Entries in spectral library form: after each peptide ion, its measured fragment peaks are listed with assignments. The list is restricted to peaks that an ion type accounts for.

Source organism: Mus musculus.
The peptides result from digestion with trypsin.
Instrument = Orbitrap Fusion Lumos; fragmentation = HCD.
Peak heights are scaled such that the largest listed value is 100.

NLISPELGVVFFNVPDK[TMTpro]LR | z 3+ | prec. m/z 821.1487
120.081 | 11.4 immonium F
175.119 | 6.8 y1
200.139 | 100.0 a2
228.134 | 59.2 b2
296.124 | 7.1 int(SPE-H2O)
305.215 | 13.7 whole tag
314.134 | 10.3 int(SPE)
324.193 | 6.5 b3-NH3
340.186 | 11.7 int(PEL)
341.219 | 33.2 b3
397.209 | 11.9 int(PELG)
428.252 | 7.0 b4
496.277 | 7.7 int(PELGV)
646.889 | 6.4 y8++
720.424 | 11.7 y9++
720.506 | 21.3 y3
769.956 | 13.6 y10++
770.457 | 19.6 y10++ iso1
848.006 | 16.1 y12++
904.539 | 14.4 y13++
932.586 | 39.3 y5
1145.696 | 20.0 y7
1292.766 | 17.0 y8
1439.843 | 25.5 y9
1538.899 | 18.6 y10
1539.912 | 22.9 y10 iso1
Confidence in the match: 99%

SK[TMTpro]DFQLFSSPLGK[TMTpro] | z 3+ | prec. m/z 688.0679
101.071 | 6.3 immonium Q
120.081 | 46.0 immonium F
183.150 | 16.4 int(PL-CO)
185.092 | 3.7 int(SP)
211.145 | 7.0 int(PL)
214.155 | 4.4 int(QL-CO)
217.098 | 3.4 int(FS-H2O)
233.165 | 7.0 int(LF-CO)
235.108 | 13.5 int(FS)
242.150 | 3.8 int(QL)
261.160 | 3.7 int(LF)
263.103 | 7.2 int(DF)
276.135 | 14.5 int(FQ)
305.215 | 9.5 whole tag
318.189 | 5.9 b3++
359.743 | 25.1 y4++
389.218 | 3.9 int(FQL)
391.162 | 8.8 int(DFQ)
391.723 | 3.8 b4++
403.260 | 4.2 y5++
446.747 | 6.1 b5-H2O++
447.240 | 5.4 b5-NH3++
451.321 | 16.4 y1
455.752 | 8.7 b5++
502.332 | 9.5 b2-H2O
503.288 | 4.7 b6-H2O++
503.783 | 4.0 b6-NH3++
508.343 | 81.2 y2
512.295 | 7.3 b6++
520.343 | 15.7 b2
548.338 | 7.3 int(K[TMTpro]D)
617.358 | 2.8 b3-H2O
621.427 | 31.0 y3
635.370 | 41.5 b3
700.471 | 3.1 y4-H2O
718.480 | 100.0 y4
754.444 | 4.5 a4
782.439 | 18.4 b4
805.513 | 21.7 y5
823.466 | 3.6 int(K[TMTpro]DFQ)
882.502 | 4.1 a5
892.547 | 25.7 y6
910.498 | 24.3 b5
995.589 | 3.8 a6
1023.583 | 11.4 b6
1039.614 | 10.4 y7
1152.702 | 2.8 y8
1170.650 | 4.8 b7
Confidence in the match: 99%

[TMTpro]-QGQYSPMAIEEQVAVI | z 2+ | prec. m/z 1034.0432
101.071 | 4.0 immonium Q
136.075 | 6.2 immonium Y
171.112 | 5.0 int(VA)
185.128 | 5.3 int(AI)
200.139 | 4.3 int(QV-CO)
201.105 | 5.5 int(PM-CO)
215.138 | 4.2 int(IE-CO)
228.134 | 4.0 int(QV)
229.100 | 8.2 int(PM)
240.098 | 10.8 int(EQ-H2O)
241.082 | 13.3 int(EE-H2O)
243.134 | 9.0 int(IE)
258.108 | 8.9 int(EQ)
259.092 | 5.3 int(EE)
300.138 | 26.5 int(PMA)
305.214 | 7.4 whole tag
369.138 | 8.6 int(EEQ-H2O)
387.151 | 7.2 int(EEQ)
413.222 | 6.4 int(PMAI)
433.274 | 16.1 b1
490.295 | 4.3 b2
542.265 | 7.9 int(PMAIE)
590.357 | 4.0 a3
618.353 | 32.5 b3
671.308 | 6.0 int(PMAIEE)
753.424 | 7.7 a4
781.416 | 41.6 b4
840.455 | 7.9 a5
850.438 | 26.2 b5-H2O
868.449 | 100.0 b5
1068.546 | 7.4 a7
1096.541 | 29.2 b7
1139.587 | 6.1 a8
1167.578 | 54.4 b8
1280.664 | 24.5 b9
1409.702 | 6.6 b10
Confidence in the match: 99%

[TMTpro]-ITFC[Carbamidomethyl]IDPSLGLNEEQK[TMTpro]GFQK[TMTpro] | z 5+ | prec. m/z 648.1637
102.055 | 10.1 immonium E
120.081 | 100.0 immonium F
167.082 | 14.6 int(PS-H2O)
185.092 | 22.7 int(PS)
213.088 | 9.9 int(DP)
229.119 | 9.9 int(ID)
282.109 | 23.6 int(DPS-H2O)
300.119 | 13.1 int(DPS)
305.215 | 50.6 whole tag
355.199 | 12.8 int(PSLG)
389.149 | 20.3 int(C[Carbamidomethyl]ID)
390.303 | 17.7 a1
418.299 | 83.3 b1
451.320 | 81.2 y1
490.333 | 10.6 int(K[TMTpro]G)
501.337 | 42.4 b2-H2O
519.347 | 93.3 b2
561.370 | 16.7 y2-H2O
562.352 | 30.4 y2-NH3
579.380 | 56.5 y2
608.390 | 53.1 y5++
638.418 | 18.6 a3
663.906 | 10.7 y6-NH3++
666.416 | 88.0 b3
672.420 | 29.5 y6++
726.450 | 12.6 y3
728.423 | 13.9 y14+++
783.471 | 48.2 y4
798.454 | 15.5 a4
801.462 | 12.3 y8++
826.447 | 71.0 b4
858.479 | 19.8 y9++
939.535 | 13.6 b5
943.535 | 19.2 y11++
1054.558 | 47.8 b6
Confidence in the match: 99%